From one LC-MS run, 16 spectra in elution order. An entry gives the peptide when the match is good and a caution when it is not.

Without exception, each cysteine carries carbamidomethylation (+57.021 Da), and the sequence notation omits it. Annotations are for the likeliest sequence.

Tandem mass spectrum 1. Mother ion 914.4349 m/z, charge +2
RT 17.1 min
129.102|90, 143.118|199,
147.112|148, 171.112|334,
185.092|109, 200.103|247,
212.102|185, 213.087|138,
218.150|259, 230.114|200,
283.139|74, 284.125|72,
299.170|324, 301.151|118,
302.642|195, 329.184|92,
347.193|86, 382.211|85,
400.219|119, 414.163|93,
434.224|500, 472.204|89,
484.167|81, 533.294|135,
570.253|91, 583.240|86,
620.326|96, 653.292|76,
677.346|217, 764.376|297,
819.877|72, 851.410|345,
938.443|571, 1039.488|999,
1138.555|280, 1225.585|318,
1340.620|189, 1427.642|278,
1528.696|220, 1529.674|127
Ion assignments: y1-H2O (129.10), a2 (143.12), y1 (147.11), b2 (171.11), internal-AQ (200.10), internal-QT-H2O (212.10), y2 (218.15), internal-QT (230.11), internal-AQT-H2O (283.14), b3 (299.17), internal-AQT (301.15), y3-H2O (329.18), y3 (347.19), b4-H2O (382.21), b4 (400.22), y4 (434.22), y5 (533.29), y6 (620.33), y7 (677.35), y8 (764.38), y17-H2O++ (819.88), y9 (851.41), y10 (938.44), y11 (1039.49), y12 (1138.56), y13 (1225.59), y14 (1340.62), y15 (1427.64), y16 (1528.70)
Ranking: {"VAQTSDSVTSSSGSVSEAK at M+1": "almost certain"}
PTMs: none; Share of listed intensity explained: 86%; Cleavages seen: 17 of 18; Source protein: Splicing factor 3b subunit 2 (EmuJ_000523600, A0A068Y0G3); Residues the ladder does not order: V1-A2

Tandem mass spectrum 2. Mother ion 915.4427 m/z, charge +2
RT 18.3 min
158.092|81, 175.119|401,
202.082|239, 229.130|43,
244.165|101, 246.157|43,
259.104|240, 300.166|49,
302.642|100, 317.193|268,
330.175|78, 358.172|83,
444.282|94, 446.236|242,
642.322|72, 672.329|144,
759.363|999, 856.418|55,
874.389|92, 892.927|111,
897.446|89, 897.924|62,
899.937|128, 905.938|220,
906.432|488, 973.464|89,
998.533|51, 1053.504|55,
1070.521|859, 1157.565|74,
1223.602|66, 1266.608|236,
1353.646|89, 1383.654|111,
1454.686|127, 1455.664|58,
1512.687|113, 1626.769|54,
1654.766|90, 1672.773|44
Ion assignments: y1-NH3 (158.09), y1 (175.12), b2 (202.08), y2-NH3 (229.13), y2 (246.16), b3 (259.10), y3-NH3 (300.17), y3 (317.19), a4 (330.18), b4 (358.17), y4 (446.24), y12++ (642.32), y6 (672.33), y7 (759.36), b9 (856.42), y8 (874.39), parent-H2O++ (905.94), parent-NH3++ (906.43), y9 (973.46), b11-NH3 (1053.50), b11 (1070.52), b12 (1157.57), y12-NH3 (1266.61), y13-NH3 (1353.65), b14 (1383.65), y14-NH3 (1454.69), b15 (1512.69), a17 (1626.77), b17 (1654.77)
Ranking: {"NSGVTSPGRVDSPEEAAR at M+1": "almost certain"}
PTMs: none; Share of listed intensity explained: 86%; Cleavages seen: 12 of 17; Source protein: Pseudouridine metabolizing bifunctional protein (EmuJ_001035600, A0A068YDK4); Residues the ladder does not order: N1-S2, T5-S6, P7-R9, P13-E14

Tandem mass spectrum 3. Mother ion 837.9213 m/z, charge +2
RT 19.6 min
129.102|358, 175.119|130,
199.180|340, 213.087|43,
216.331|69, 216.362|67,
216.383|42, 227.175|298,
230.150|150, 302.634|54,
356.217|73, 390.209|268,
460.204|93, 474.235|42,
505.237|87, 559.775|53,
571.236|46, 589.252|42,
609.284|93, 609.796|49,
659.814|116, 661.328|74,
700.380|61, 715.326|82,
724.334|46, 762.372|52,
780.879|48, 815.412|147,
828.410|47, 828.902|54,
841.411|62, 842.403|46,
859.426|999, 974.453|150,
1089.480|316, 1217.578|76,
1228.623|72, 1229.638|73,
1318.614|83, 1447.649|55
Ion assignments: y1 (175.12), a2 (199.18), internal-DP (213.09), b2 (227.18), internal-TK (230.15), b3 (356.22), y3 (390.21), internal-TKDD (460.20), y4 (505.24), y11++ (609.28), y12++ (659.81), y6 (661.33), b6 (700.38), y13-H2O++ (715.33), y13++ (724.33), y7 (762.37), y14++ (780.88), b7 (815.41), parent-H2O++ (828.41), parent-NH3++ (828.90), y8-H2O (841.41), y8-NH3 (842.40), y8 (859.43), y9 (974.45), y10 (1089.48), y11 (1217.58), y12 (1318.61), y13 (1447.65)
Ranking: {"LLETKDDPTGVDQSR at M+1": "almost certain"}
PTMs: none; Share of listed intensity explained: 81%; Cleavages seen: 12 of 14; Source protein: ubiquitinyl hydrolase 1 (A0A068Y9E9); Residues the ladder does not order: G10-V11, Q13-S14

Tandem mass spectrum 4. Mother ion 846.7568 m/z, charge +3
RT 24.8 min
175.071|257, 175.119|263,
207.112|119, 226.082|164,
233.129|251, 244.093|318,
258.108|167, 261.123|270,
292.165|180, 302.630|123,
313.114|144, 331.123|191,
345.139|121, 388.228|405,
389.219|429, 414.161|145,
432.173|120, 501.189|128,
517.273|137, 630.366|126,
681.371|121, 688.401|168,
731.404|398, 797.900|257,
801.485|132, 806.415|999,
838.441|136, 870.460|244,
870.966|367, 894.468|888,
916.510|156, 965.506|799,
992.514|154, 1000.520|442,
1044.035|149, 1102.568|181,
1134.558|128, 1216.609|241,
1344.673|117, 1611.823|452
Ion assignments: b2 (175.07), y1 (175.12), internal-PY-CO (233.13), b3-H2O (244.09), internal-PY (261.12), internal-YK (292.17), b4-H2O (331.12), y4 (388.23), internal-PYK (389.22), b5-H2O (432.17), y5 (517.27), y7 (731.40), y15-NH3++ (797.90), y15++ (806.42), y16++ (870.46), y16++ 13C (870.97), y8 (894.47), y9 (965.51), y18++ (1000.52), y19++ (1044.04), y10 (1102.57), y11 (1216.61), y12 (1344.67), y15 (1611.82)
Ranking: {"SSSSTSPYKPGIQNHAYTLEGGVR at M+2": "almost certain"}
PTMs: none; Share of listed intensity explained: 79%; Cleavages seen: 14 of 23; Source protein: long-chain-fatty-acid--CoA ligase (EmuJ_000078800, A0A087VXW2); Residues the ladder does not order: S3-T5, P7-Y8, P10-I12, T18-L19, G21-V23

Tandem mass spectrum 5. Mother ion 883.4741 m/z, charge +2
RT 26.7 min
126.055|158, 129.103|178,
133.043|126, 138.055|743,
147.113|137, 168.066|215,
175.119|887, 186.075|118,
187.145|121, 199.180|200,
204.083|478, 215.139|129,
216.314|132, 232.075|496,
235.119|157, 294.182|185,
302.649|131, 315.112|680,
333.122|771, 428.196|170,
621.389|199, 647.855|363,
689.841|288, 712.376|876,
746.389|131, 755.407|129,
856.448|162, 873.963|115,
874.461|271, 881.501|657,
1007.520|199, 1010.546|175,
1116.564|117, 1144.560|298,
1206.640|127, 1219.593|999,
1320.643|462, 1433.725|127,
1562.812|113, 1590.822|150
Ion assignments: y1 (175.12), a2 (199.18), y5 (621.39), y11++ (647.86), b12++ (689.84), y12++ (712.38), b13++ (746.39), b7 (755.41), parent-H2O++ (873.96), parent-NH3++ (874.46), y7 (881.50), y8 (1010.55), a10 (1116.56), b10 (1144.56), y10-NH3 (1206.64), b14 (1590.82)
Ranking: {"LLDEAGREPYPHLVR at M+1": "almost certain"}
PTMs: none; Share of listed intensity explained: 41%; Cleavages seen: 8 of 14; Source protein: Eukaryotic translation elongation factor 1 (EmuJ_000113800, A0A087VYS3); Residues the ladder does not order: L1-D3, A5-R7, P9-Y10, P11-H12

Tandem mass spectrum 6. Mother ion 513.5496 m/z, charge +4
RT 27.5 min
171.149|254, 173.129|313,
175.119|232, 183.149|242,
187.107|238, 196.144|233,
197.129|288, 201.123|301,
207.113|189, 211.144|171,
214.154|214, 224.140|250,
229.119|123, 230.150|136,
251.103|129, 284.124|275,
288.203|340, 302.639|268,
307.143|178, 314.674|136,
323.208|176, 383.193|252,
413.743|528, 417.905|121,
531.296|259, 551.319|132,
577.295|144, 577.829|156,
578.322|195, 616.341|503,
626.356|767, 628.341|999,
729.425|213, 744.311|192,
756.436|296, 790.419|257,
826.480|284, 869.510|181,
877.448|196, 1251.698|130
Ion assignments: y1 (175.12), internal-VE-CO (201.12), a2 (214.15), b2-H2O (224.14), internal-VE (229.12), internal-TK (230.15), internal-PGE (284.12), y2 (288.20), y5++ (314.67), b3-H2O (323.21), internal-PGEV (383.19), y11+++ (417.91), b5-H2O (551.32), y10++ (577.83), y11++ (626.36), y5 (628.34), y6 (756.44), y11 (1251.70)
Ranking: {"QLVVETKPGEVIKPNELR at M+2": "highly likely"}
PTMs: none; Share of listed intensity explained: 48%; Cleavages seen: 6 of 17; Source protein: DnaJ subfamily A (EmuJ_000101800, A0A087VYQ3); Residues the ladder does not order: Q1-K7, G9-I12, P14-E16

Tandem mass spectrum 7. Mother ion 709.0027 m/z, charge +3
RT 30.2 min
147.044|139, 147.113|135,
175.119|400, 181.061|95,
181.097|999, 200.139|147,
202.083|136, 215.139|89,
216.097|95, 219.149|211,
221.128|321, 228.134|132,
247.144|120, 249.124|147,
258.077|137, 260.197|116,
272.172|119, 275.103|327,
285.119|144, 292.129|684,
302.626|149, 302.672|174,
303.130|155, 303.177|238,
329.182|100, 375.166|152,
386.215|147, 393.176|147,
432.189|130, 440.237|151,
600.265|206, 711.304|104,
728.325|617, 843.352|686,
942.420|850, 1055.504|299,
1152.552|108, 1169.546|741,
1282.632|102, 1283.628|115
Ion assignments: y1 (175.12), internal-IN-CO (200.14), internal-SN (202.08), internal-TI (215.14), internal-NT (216.10), internal-TF-CO (221.13), internal-IN (228.13), internal-TF (249.12), b2-NH3 (275.10), internal-SNT-H2O (285.12), b2 (292.13), internal-SNT (303.13), y2 (303.18), internal-NTI (329.18), b3-H2O (375.17), b3 (393.18), y3 (440.24), y4 (600.27), y5-NH3 (711.30), y5 (728.33), y6 (843.35), y7 (942.42), y8 (1055.50), y9 (1169.55), y10 (1282.63), y10 13C (1283.63)
Ranking: {"YQTFSNTINIVDQCHQR at M+1": "almost certain"}
PTMs: only the fixed ones; Share of listed intensity explained: 72%; Cleavages seen: 12 of 16; Source protein: COP9 signalosome complex subunit 1 (EmuJ_000933300, A0A068YA22); Residues the ladder does not order: Y1-Q2, F4-T7

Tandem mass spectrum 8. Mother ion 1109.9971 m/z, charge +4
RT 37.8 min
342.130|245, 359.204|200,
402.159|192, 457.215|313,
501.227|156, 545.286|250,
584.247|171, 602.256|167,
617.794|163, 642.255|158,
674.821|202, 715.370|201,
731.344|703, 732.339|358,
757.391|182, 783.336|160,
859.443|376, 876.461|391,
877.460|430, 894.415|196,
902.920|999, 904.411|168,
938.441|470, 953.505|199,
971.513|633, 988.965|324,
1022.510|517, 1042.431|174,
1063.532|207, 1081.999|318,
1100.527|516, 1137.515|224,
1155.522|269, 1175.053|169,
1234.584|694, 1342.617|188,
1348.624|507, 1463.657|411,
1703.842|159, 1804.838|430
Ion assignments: internal-PED (342.13), y3 (359.20), internal-DTNA (402.16), internal-PMID (457.22), y4 (545.29), y10++ (617.79), y11++ (674.82), b7 (715.37), y6 (731.34), y12++ (732.34), y7 (859.44), y15-NH3++ (894.42), y15++ (902.92), y16++ (938.44), b9-H2O (953.51), b9 (971.51), y17++ (988.97), y8 (1022.51), y18++ (1082.00), y9 (1137.52), y20++ (1175.05), y10 (1234.58), y11 (1348.62), y12 (1463.66), y15 (1804.84)
Ranking: {"TIVDTNAKQPEDWN[Deamidated]EETDGEWTAPMIDNPDYKGEWSPR at M+1": "about even", "TIVDTNAKQPEDWNEETDGEWTAPMIDNPDYKGEWSPR at M+2": "about even"}
The 1 Da shift has two readings: isotope or deamidation.

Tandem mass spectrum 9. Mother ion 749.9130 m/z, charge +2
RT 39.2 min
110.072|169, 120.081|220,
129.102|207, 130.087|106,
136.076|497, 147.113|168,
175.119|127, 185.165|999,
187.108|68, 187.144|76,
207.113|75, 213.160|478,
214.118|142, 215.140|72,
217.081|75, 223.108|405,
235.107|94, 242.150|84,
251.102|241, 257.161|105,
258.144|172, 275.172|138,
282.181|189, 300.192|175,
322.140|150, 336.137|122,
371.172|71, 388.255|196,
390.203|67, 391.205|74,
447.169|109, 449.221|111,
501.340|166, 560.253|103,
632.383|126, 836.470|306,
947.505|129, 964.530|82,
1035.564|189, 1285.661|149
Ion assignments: immonium F (120.08), y1-H2O (129.10), y1-NH3 (130.09), immonium Y (136.08), y1 (147.11), a2 (185.17), internal-VS (187.11), internal-YA-CO (207.11), b2 (213.16), internal-SY-CO (223.11), internal-YA (235.11), internal-LQ (242.15), internal-SY (251.10), y2-H2O (257.16), y2-NH3 (258.14), y2 (275.17), b3-H2O (282.18), b3 (300.19), internal-SYA (322.14), internal-GFM (336.14), y3 (388.26), internal-GFML (449.22), y4 (501.34), y5 (632.38), y7 (836.47), y8-NH3 (947.51), y8 (964.53), y9 (1035.56), y11 (1285.66)
Ranking: {"IVSYAQGFMLLQK at M+1": "almost certain"}
PTMs: none; Share of listed intensity explained: 85%; Cleavages seen: 10 of 12; Source protein: 6-phosphogluconate dehydrogenase, decarboxylating (EmuJ_000846400, A0A068Y8L0); Residues the ladder does not order: I1-V2, G7-F8

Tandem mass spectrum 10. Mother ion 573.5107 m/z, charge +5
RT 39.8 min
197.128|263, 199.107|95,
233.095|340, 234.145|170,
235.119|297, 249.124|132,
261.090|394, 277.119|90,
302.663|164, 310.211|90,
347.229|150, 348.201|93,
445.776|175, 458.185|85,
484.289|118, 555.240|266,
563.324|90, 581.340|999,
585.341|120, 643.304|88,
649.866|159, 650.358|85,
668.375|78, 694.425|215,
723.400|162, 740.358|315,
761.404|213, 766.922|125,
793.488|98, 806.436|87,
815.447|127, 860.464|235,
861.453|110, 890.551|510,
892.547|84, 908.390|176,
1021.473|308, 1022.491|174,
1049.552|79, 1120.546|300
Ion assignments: internal-PV (197.13), internal-PT (199.11), a2 (233.10), y2 (234.15), internal-PH (235.12), internal-EF-CO (249.12), b2 (261.09), internal-EF (277.12), internal-VIP (310.21), y3 (347.23), internal-IPH (348.20), y8++ (445.78), internal-PTSGD (458.19), y4 (484.29), internal-PPTSGD (555.24), y5-H2O (563.32), y5 (581.34), y6 (694.43), b21+++ (761.40), y15++ (766.92), y7 (793.49), y16-H2O++ (806.44), y16++ (815.45), y8 (890.55), b7 (908.39), b8 (1021.47), b9 (1120.55)
Ranking: {"MEFGKWELVIPPTSGDGKPVIPHLSK at M+1": "almost certain"}
PTMs: none; Share of listed intensity explained: 76%; Cleavages seen: 13 of 25; Source protein: 1,4-alpha-glucan branching enzyme (EmuJ_000239850, A0A087W1Q2); Residues the ladder does not order: M1-E2, F3-E7, P12-K18, S25-K26

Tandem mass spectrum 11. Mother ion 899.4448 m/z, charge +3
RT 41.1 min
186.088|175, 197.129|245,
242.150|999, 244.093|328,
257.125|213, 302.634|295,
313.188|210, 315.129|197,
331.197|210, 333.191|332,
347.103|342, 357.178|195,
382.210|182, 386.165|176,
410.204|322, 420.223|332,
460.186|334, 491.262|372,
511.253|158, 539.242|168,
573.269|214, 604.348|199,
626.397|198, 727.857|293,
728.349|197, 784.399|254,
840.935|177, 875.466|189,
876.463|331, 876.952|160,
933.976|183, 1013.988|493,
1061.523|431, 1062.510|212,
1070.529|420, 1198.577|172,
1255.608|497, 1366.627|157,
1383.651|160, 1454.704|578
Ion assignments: internal-AN (186.09), b3 (242.15), internal-NE (244.09), internal-AAN (257.13), b4 (313.19), internal-ANE (315.13), y2 (333.19), internal-CDA (347.10), internal-NEL (357.18), internal-AANE (386.17), b5-NH3 (410.20), y3 (420.22), internal-LCDA (460.19), y4 (491.26), b6-NH3 (539.24), y5 (604.35), y14++ (727.86), y15++ (784.40), y16++ (840.94), y8 (875.47), y17++ (876.46), y18++ (933.98), y19++ (1013.99), y10 (1061.52), y20++ (1070.53), y11 (1198.58), y12 (1255.61), y13-NH3 (1366.63), y13 (1383.65), y14 (1454.70)
Ranking: {"VAAANELCDALIAQGHGEAAEIASWK at M+1": "almost certain"}
PTMs: only the fixed ones; Share of listed intensity explained: 82%; Cleavages seen: 18 of 25; Source protein: Spectrin beta chain (EmuJ_000849000, A0A068YF82); Residues the ladder does not order: V1-A3, N5-E6, G17-E18, A19-E21, W25-K26

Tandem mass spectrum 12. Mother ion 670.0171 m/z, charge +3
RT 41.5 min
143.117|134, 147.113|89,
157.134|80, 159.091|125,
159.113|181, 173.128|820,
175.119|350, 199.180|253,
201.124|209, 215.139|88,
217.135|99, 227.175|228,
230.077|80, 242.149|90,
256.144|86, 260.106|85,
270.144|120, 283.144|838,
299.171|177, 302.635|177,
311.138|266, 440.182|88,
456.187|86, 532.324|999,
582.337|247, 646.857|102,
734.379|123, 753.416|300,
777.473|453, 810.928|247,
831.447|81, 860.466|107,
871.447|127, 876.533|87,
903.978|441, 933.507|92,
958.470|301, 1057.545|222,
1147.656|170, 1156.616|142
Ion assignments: y1 (175.12), a2 (283.14), internal-GLQ (299.17), b2 (311.14), b3 (440.18), y4 (532.32), y6 (734.38), y7 (871.45), y8 (958.47), y9 (1057.55), y10 (1156.62)
Ranking: {"FYELGLQVVSHSDPFIR at M+1": "highly likely"}
PTMs: none; Share of listed intensity explained: 40%; Cleavages seen: 9 of 16; Residues the ladder does not order: F1-Y2, L4-Q7, S12-D13, P14-I16

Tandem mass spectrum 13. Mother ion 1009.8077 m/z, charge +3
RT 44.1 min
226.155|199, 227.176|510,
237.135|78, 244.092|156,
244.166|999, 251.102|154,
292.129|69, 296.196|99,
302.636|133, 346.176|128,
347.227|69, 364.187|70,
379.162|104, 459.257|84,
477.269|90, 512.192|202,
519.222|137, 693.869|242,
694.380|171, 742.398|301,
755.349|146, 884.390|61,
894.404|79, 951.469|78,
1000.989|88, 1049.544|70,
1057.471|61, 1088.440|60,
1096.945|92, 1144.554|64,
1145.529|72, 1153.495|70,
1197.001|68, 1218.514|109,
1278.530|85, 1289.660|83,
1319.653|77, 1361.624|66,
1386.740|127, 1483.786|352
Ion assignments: y2-H2O (226.16), b2 (227.18), y2 (244.17), internal-LYS-H2O (346.18), internal-LYS (364.19), b4-H2O (459.26), b4 (477.27), internal-HVCD (512.19), y4 (519.22), y6 (755.35), y7 (884.39)
Ranking: {"LLYSLGNICNHFMTTDFLEHVCDPK at M+3": "about even", "LLYSLGNICN[Deamidated]HFMTTDFLEHVCDPK at M+2": "less likely", "LLYSLGN[Deamidated]ICNHFMTTDFLEHVCDPK at M+2": "less likely"}
The 1 Da shift has two readings: isotope or deamidation.
Source protein: UDP-N-acetylglucosamine diphosphorylase (EmuJ_000774100, A0A068Y6L6)

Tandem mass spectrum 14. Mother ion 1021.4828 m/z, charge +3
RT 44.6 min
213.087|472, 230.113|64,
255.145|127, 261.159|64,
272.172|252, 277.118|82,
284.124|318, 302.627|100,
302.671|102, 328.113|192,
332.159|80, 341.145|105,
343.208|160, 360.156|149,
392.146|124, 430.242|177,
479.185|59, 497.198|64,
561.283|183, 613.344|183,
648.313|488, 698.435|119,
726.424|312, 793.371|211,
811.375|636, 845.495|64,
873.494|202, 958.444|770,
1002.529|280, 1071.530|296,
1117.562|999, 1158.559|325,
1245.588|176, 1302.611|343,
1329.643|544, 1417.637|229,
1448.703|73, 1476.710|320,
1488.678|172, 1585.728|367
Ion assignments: internal-DP (213.09), y2-NH3 (255.15), internal-LF (261.16), y2 (272.17), internal-FE (277.12), internal-PAD (284.12), internal-DPD (328.11), internal-PADG (341.15), y3 (343.21), internal-PDF (360.16), internal-FED (392.15), y4 (430.24), y5 (561.28), b6 (613.34), y6 (648.31), a7 (698.44), b7 (726.42), y15++ (793.37), y7 (811.38), a8 (845.50), b8 (873.49), y8 (958.44), b9 (1002.53), y9 (1071.53), b10 (1117.56), y10 (1158.56), y11 (1245.59), y12 (1302.61), b12 (1329.64), y13 (1417.64), b13 (1476.71), y14 (1488.68), y15 (1585.73)
Ranking: {"LRGTGQLFEDPDFPADGSSLFYSMSAPR at M+1": "almost certain"}
PTMs: none; Share of listed intensity explained: 95%; Cleavages seen: 20 of 27; Source protein: Calpain A (EmuJ_000911200, A0A068Y9K5); Residues the ladder does not order: L1-Q6, P11-D12, P27-R28

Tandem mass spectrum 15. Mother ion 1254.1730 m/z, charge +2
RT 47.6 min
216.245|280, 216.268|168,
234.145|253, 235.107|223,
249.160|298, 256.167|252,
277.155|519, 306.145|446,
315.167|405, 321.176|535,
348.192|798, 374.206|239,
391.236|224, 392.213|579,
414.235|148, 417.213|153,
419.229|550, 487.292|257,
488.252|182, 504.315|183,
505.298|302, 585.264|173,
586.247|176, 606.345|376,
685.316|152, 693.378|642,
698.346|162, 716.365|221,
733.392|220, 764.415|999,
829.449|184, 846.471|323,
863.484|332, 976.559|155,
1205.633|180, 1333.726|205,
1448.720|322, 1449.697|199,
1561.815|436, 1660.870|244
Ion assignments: y2 (234.15), internal-YA (235.11), a2 (249.16), internal-AAL (256.17), b2 (277.16), internal-YAA (306.15), internal-LSN (315.17), y3 (321.18), b3 (348.19), y4-H2O (374.21), a4 (391.24), y4 (392.21), internal-SNLV (414.24), b4 (419.23), y5-H2O (487.29), y5 (505.30), y6 (606.35), y7 (693.38), b7-NH3 (716.37), b7 (733.39), y8 (764.42), b8-NH3 (829.45), b8 (846.47), y9 (863.48), y10 (976.56), y12 (1205.63), y14 (1448.72), y15 (1561.82), y16 (1660.87)
Ranking: {"LYAALSNLVLDQNDLVASTLASSK at M+1": "almost certain"}
PTMs: none; Share of listed intensity explained: 84%; Cleavages seen: 17 of 23; Source protein: Sorting nexin 2 (EmuJ_000828200, A0A068Y7D1); Residues the ladder does not order: L1-Y2, L5-N7, D11-Q12, N13-D14, S23-K24

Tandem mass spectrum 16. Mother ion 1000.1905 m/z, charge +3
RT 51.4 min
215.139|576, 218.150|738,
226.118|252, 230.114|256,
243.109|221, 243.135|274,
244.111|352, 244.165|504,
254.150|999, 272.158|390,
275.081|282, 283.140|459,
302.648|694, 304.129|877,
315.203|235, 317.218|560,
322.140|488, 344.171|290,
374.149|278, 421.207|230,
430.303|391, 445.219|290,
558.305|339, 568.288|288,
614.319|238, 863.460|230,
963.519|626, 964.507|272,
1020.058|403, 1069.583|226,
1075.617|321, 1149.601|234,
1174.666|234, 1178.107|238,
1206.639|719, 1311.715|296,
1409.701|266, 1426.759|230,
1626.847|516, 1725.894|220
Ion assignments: b2 (215.14), y2 (218.15), internal-TGA (230.11), internal-LE (243.14), a3 (244.17), b3-H2O (254.15), b3 (272.16), internal-GGC (275.08), y3 (317.22), internal-GGCV (374.15), y4 (430.30), b6-H2O (568.29), y15++ (863.46), y17++ (963.52), y18++ (1020.06), y19++ (1069.58), y9 (1075.62), y20++ (1149.60), y10 (1174.67), y21++ (1178.11), y22++ (1206.64), y12 (1426.76), y14 (1626.85), y15 (1725.89)
Ranking: {"LTGAGWGGCVISLVAEDHVQQFLEIVAK at M+1": "almost certain"}
PTMs: only the fixed ones; Share of listed intensity explained: 63%; Cleavages seen: 16 of 27; Source protein: N acetylgalactosamine kinase (A0A068YA71); Residues the ladder does not order: L1-T2, A4-W6, S12-L13, A15-E16, D17-H18, Q20-E24, A27-K28

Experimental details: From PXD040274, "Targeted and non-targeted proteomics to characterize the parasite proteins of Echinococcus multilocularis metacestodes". The sample comes from Echinococcus multilocularis. Experimental condition: material: metacestode vesicle tissue; method: nanoLC C18, Q Exactive, data-dependent label-free. Proteolysis: trypsin. Frag. method: HCD.